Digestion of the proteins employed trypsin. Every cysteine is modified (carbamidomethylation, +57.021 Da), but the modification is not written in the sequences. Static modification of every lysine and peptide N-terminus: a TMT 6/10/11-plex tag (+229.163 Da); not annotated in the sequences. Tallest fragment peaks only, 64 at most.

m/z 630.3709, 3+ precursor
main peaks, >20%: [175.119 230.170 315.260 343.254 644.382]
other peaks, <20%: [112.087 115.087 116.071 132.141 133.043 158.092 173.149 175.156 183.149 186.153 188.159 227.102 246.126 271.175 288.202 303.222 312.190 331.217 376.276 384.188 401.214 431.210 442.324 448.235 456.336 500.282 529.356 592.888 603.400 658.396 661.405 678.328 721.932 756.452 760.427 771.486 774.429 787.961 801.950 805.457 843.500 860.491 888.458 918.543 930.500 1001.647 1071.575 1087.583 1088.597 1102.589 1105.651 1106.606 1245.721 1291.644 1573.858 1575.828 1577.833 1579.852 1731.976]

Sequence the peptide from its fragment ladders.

At charge 3+, a precursor m/z of 630.3709 gives a neutral mass of 1888.091 Da.

y series from the C-terminal end, starting value H2O + H+ (19.018):
y1 175.119: +156.101 = R
y2 288.202: +113.083 = L/I
y3 448.235: +160.033 = C(+57.02)
y5 678.328: +230.093 = tentatively E + T, or M + V, order unknown
y7 888.458: +210.130 = tentatively L/I + P, order unknown
y8 1245.721: +357.263 = K(+229.16)
End of the y ladder to MH+: 643.38 = a gap (residues unknown)

Beginning at a proton (1.007), read the b ions from the N-terminus:
b1 343.254: +342.247 = L/I with the terminal +229.16
b2 442.324: +99.070 = V
b3 529.356: +87.032 = S
b4 644.382: +115.026 = D
b5 1001.647: +357.265 = K(+229.16)

What the steps support is LVSDK(210.130 Da)(230.093 Da)CLR; they leave the rest open. Read L as L or I.

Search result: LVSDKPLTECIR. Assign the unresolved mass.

PL weighs 210.137, for the gap of 210.130.
TE weighs 230.090, for the gap of 230.093.
Its calculated mass is 1888.086 Da, and the precursor gives 1888.091.

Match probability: 0.99
Assignments: 175.12 is y1, 288.20 is y2, 448.24 is y3, 678.33 is y5, 888.46 is y7, 1245.72 is y8, 343.25 is b1, 442.32 is b2, 529.36 is b3, 644.38 is b4, 1001.65 is b5, 158.09 is y1-NH3, 271.18 is y2-NH3, 431.21 is y3-NH3, 315.26 is a1, 312.19 is internal-PLT, 112.09 is R-NH3 immonium, 133.04 is C(cam) immonium, 230.17 is intact tag